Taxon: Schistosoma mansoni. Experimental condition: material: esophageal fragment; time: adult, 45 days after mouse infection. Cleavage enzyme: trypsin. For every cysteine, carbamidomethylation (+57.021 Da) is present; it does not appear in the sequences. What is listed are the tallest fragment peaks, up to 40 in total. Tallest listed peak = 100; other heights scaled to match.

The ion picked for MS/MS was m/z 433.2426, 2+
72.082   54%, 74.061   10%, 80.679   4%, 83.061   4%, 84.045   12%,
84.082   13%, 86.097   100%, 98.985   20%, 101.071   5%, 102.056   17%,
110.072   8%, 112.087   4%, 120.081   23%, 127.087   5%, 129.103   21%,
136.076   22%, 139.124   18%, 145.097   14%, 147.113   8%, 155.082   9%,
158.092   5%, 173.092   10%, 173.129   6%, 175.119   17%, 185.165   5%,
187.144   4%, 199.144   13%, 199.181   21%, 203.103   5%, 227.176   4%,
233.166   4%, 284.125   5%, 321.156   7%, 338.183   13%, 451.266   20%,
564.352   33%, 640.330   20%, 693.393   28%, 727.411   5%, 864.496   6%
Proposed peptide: ATELLYR, probability 0.99
Modifications: none; Chemical formula: C39H64N10O12; Theoretical neutral mass: 864.4705 Da; Precursor error: +0.1 ppm; Matched intensity: 58%; Precursor neutral mass: 864.471 Da; Order taken from the database: A1-T2
Annotated peaks:
74.061  immonium T
84.045  immonium E-H2O
86.097  immonium L/I
102.056  immonium E
112.087  immonium R-NH3
136.076  immonium Y
145.097  a2
155.082  b2-H2O
158.092  y1-NH3
173.092  b2
175.119  y1
199.181  internal LL-CO
227.176  internal LL
284.125  b3-H2O
321.156  y2-NH3
338.183  y2
451.266  y3
564.352  y4
693.393  y5